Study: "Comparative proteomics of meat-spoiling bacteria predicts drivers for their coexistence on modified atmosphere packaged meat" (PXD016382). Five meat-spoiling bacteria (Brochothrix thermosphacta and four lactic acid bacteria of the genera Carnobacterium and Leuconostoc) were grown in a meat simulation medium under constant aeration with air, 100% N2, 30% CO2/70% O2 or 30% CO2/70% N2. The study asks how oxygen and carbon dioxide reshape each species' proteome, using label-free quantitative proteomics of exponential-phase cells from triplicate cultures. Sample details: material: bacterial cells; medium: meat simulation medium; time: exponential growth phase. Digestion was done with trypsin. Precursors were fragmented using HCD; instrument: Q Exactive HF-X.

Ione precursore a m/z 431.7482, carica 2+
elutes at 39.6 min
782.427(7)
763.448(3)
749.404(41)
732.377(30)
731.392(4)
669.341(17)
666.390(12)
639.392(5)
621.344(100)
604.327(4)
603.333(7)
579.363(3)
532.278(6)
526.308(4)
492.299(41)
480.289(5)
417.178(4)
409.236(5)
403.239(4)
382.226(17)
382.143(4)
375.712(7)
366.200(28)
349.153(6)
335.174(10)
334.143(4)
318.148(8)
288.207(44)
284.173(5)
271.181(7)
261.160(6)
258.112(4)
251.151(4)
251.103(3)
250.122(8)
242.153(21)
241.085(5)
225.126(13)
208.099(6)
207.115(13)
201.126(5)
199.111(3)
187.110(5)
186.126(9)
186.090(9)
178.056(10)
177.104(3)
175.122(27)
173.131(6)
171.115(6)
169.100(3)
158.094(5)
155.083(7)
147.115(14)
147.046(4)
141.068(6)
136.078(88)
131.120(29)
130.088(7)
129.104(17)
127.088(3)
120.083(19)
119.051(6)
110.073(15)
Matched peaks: 175.12 [y1 +R], 288.21 [y2 +L], 492.30 [y4 +GF], 621.34 [y5 +E], 749.40 [y6 +Q], 242.15 [b2 +IQ], 158.09 [y1-17], 271.18 [y2-17], 603.33 [y5-18], 731.39 [y6-18], 732.38 [y6-17], 366.20 [y6-18(2+)], 225.13 [b2-17], 258.11 [internal QE], 334.14 [internal EGF], 120.08 [Imm-F]
Sequence: IQEGFLR
P(correct): 99%
Elemental formula: C39H63N11O11 | Error: +12.7 ppm | Intensity explained: 48% | Bonds covered: 5 of 6 | Measured neutral mass: 861.482 Da | Order not shown by the fragments: G4-F5